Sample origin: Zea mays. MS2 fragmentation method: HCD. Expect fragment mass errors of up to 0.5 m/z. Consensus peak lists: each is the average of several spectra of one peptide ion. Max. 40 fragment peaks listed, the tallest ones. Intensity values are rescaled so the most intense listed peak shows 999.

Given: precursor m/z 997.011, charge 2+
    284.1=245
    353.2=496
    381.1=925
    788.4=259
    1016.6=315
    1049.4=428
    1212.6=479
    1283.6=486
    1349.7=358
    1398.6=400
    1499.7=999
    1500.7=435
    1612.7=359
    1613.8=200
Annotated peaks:
y9 1049.4
y10 +Y 1212.6
y11 +A 1283.6
y12 +D 1398.6
y13 +T 1499.7
y14 +I 1612.7
b4 381.1
a4 353.2
y13 isotope 1500.7
y14 isotope 1613.8
Likeliest peptide: PAVLITDAYNALNNQGYR
Confidence: 0.90
Other candidates: none
Molecular formula: C88H137N25O28; Intensity explained: 82%; Bonds covered: 6 of 17